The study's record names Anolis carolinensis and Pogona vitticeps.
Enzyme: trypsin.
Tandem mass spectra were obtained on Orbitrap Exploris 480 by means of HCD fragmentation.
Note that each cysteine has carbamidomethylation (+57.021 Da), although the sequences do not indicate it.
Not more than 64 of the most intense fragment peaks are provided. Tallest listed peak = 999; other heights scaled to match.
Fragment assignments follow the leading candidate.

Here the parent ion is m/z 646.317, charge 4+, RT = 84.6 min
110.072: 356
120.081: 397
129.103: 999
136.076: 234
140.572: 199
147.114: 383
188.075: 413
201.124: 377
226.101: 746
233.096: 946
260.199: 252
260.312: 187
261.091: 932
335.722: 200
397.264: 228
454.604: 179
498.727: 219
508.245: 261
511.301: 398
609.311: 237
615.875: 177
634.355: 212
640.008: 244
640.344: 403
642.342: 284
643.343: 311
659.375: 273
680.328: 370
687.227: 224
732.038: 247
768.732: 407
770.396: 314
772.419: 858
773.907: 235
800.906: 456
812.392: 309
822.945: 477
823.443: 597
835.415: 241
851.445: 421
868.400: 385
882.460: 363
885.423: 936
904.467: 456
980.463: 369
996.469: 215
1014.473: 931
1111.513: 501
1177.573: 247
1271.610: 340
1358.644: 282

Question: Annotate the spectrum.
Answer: {"147.11": "y1 +K", "260.20": "y2 +L", "511.30": "y4 +NH", "642.34": "y5 +M", "770.40": "y6 +Q", "885.42": "y7 +D", "1014.47": "y8 +E", "1271.61": "y11 +GSL", "1358.64": "y12 +S", "261.09": "b2 +ME", "1111.51": "b10", "129.10": "y1-18", "868.40": "y7-17", "233.10": "a2", "110.07": "immonium H"}

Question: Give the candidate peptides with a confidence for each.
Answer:
  MEEIGHISVDISGSLEDQMNHLK - confident

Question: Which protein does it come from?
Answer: Actinin alpha 3 (actn3, H9GE13, Anolis carolinensis), residues 659 to 681; number of other genes with the same peptide: 1.